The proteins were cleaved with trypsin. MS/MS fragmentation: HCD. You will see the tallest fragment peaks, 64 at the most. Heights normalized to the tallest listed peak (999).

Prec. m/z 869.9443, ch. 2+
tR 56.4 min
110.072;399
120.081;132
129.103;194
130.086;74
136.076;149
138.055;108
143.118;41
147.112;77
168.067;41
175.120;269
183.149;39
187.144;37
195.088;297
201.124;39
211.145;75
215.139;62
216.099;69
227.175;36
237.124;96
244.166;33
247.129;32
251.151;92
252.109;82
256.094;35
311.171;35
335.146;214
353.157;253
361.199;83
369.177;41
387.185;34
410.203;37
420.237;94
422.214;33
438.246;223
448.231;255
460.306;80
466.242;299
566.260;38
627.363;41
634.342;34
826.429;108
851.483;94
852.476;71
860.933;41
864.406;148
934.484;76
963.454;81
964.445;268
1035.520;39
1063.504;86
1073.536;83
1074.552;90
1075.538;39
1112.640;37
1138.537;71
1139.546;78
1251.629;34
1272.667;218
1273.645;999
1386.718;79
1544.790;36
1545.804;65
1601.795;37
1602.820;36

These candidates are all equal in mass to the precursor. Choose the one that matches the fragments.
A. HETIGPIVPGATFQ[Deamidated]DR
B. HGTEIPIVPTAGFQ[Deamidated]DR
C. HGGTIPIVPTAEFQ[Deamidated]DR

C fits best. b and y ions matched in the spectrum: 3 for A, 5 for B and 12 for C.

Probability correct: 99%
Fragment assignments: 175.12 -> y1, 566.26 -> y4, 964.45 -> y8, 1063.50 -> y9, 1273.65 -> y11, 1386.72 -> y12, 1544.79 -> y14, 1601.80 -> y15, 195.09 -> b2, 252.11 -> b3, 353.16 -> b4, 466.24 -> b5, 335.15 -> b4-18, 448.23 -> b5-18, 438.25 -> a5, 860.93 -> parent-18^2, 183.15 -> internal-IP-28, 187.14 -> internal-TI-28, 211.15 -> internal-IP, 215.14 -> internal-TI, 216.10 -> internal-GGT, 110.07 -> imm. H, 120.08 -> imm. F, 1545.80 -> y14 M+1